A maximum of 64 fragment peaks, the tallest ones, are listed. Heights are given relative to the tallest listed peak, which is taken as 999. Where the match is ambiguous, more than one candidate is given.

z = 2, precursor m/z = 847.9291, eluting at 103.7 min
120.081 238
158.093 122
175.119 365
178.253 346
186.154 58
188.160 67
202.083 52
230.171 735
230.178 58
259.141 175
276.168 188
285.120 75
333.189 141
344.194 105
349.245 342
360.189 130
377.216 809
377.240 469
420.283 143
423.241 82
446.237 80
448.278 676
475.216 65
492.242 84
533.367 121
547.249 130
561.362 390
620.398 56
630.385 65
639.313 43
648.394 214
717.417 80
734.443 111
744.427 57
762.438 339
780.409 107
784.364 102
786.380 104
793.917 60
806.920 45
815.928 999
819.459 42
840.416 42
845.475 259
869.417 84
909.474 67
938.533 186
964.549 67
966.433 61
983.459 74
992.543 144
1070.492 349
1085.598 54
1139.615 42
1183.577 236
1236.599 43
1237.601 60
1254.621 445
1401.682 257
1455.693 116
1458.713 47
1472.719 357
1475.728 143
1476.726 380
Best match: [TMT6plex]-FAISNM[Oxidation]FFDTTR
Assignment confidence: 0.99
Chemical formula: C74[13C]4H116N17[15N]O22S | Precursor mass error: +5.9 ppm | Explained intensity: 74% | Bond coverage: 11 of 11 | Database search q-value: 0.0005 | Protein match: Tryptophanase (tnaA, Q24Q61) | Location: 123-134 | Protein's organism: Desulfitobacterium hafniense | Precursor neutral mass: 1693.844 Da
Fragment assignments:
imm F: 120.08
y1-NH3: 158.09
y1: 175.12
internal SN: 202.08
whole tag: 230.17
y2-NH3: 259.14
y2: 276.17
a1: 349.25
y3-NH3: 360.19
y3: 377.22
b1: 377.24
a2: 420.28
b2: 448.28
y4-NH3: 475.22
y4: 492.24
a3: 533.37
b3: 561.36
a4: 620.40
b4-H2O: 630.39
y5: 639.31
b4: 648.39
a5: 734.44
b5-H2O: 744.43
b5: 762.44
y6: 786.38
precursor-CH4SO^2: 815.93
b6-CH4SO: 845.48
y7-CH4SO: 869.42
b6: 909.47
y8-CH4SO: 983.46
b7-CH4SO: 992.54
y9-CH4SO: 1070.49
b8-CH4SO: 1139.62
y10-CH4SO: 1183.58
y11-CH4SO: 1254.62
b10-H2O: 1401.68

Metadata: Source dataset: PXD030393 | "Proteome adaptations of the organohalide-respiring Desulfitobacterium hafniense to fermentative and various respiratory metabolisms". The sample was sourced from Desulfitobacterium hafniense DCB-2. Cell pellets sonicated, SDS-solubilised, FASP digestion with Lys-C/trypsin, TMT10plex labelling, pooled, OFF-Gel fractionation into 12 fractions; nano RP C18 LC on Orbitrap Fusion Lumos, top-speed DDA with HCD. Sample conditions: strain: DCB-2; material: cells; extract: OFF-Gel peptide fraction; fraction: 05. Cleaved with trypsin. These are HCD spectra acquired on Orbitrap Fusion Lumos.